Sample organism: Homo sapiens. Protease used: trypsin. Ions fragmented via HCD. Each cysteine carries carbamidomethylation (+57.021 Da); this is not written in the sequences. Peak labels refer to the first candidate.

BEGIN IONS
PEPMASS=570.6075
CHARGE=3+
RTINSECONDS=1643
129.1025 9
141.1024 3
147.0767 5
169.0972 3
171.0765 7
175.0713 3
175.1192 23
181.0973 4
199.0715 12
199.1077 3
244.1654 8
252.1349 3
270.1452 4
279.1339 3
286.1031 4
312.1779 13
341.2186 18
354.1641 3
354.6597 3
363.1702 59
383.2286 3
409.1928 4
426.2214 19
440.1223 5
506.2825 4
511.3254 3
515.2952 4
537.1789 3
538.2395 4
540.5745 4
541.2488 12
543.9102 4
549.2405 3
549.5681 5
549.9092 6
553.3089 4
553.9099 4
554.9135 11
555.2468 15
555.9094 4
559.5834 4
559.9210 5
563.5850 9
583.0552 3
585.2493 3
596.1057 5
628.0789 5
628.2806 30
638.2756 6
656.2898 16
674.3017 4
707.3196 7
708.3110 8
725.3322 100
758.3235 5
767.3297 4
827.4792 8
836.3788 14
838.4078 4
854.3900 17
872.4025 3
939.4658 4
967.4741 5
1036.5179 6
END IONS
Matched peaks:
- AP-CO internal, 141.1024
- AP internal, 169.0972
- y1, 175.1192
- PT-H2O internal, 181.0973
- b2-H2O, 199.0715
- PT internal, 199.1077
- APT-H2O internal, 252.1349
- APT internal, 270.1452
- y2, 312.1779
- y6-H2O²⁺, 354.1641
- y6-NH3²⁺, 354.6597
- y6²⁺, 363.1702
- APTL internal, 383.2286
- y3-NH3, 409.1928
- y3, 426.2214
- y4, 541.2488
- b5-H2O, 585.2493
- y5, 628.2806
- b6-H2O, 656.2898
- b6, 674.3017
- y6-H2O, 707.3196
- y6-NH3, 708.3110
- y6, 725.3322
- b8-H2O, 854.3900
- b8, 872.4025
- y8, 939.4658
- b9-H2O, 967.4741
- y9, 1036.5179
Best hit: [+42.0106]-SSEEKAPTLPSDNHR, probability 99%
Chemical formula: C70H112N22O28 | Precursor error: -0.6 ppm | Bonds covered: 9 of 14 | Protein: Ataxin-1 (ATXN1, P54253) | Location: 25-39 | Species: Homo sapiens | Residues whose order the peaks leave open: S1-A6